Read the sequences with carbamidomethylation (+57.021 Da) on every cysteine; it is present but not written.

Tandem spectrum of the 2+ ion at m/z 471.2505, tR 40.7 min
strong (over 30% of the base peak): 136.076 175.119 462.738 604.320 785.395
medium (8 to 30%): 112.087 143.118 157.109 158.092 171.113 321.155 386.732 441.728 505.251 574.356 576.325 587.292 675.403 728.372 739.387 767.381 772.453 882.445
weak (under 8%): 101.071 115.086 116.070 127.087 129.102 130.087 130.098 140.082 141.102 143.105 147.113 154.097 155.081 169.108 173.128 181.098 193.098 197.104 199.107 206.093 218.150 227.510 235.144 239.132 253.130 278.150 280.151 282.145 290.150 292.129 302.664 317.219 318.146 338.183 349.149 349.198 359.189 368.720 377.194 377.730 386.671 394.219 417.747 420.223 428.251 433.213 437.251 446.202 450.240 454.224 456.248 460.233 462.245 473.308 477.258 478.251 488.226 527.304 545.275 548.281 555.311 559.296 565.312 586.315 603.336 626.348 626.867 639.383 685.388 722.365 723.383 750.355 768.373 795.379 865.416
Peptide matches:
1. RGYQVYR	near certain
Molecular formula: C42H64N14O11; Precursor mass error: -1.5 ppm; Intensity explained: 65%; Bonds covered: 6 of 6; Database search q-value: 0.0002; Measured neutral mass: 940.486 Da; Order not fixed by the main ion series: none
Marked peaks: 101.071 -> Imm-Q, 112.087 -> Imm-R-NH3, 136.076 -> Imm-Y, 157.109 -> y1-H2O, 158.092 -> y1-NH3, 175.119 -> y1, 197.104 -> b2-NH3, 253.130 -> b4++, 292.129 -> int YQ, 302.664 -> b5++, 321.155 -> y2-NH3, 338.183 -> y2, 349.149 -> int GYQ, 349.198 -> a3, 377.194 -> b3, 420.223 -> y3-NH3, 437.251 -> y3, 462.245 -> parent-H2O++, 462.738 -> parent-NH3++, 477.258 -> a4, 488.226 -> b4-NH3, 505.251 -> b4, 548.281 -> y4-NH3, 565.312 -> y4, 576.325 -> a5, 586.315 -> b5-H2O, 587.292 -> b5-NH3, 604.320 -> b5, 728.372 -> y5, 739.387 -> a6, 750.355 -> b6-NH3, 767.381 -> b6, 768.373 -> y6-NH3, 785.395 -> y6
Probable co-eluting peptide: VAPTTGVVAK/2 at m/z 471.78, with 147.113 -> y1, 171.113 -> b2, 218.150 -> y2, 317.219 -> y3, 473.308 -> y5, 574.356 -> y6, 626.348 -> b7, 675.403 -> y7, 772.453 -> y8

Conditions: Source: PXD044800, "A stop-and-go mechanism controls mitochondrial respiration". This one is from Saccharomyces cerevisiae. Conditions of this sample: material: mitochondria. The protein sample was treated with trypsin for digestion. For these measurements the instrument was Orbitrap Exploris 480.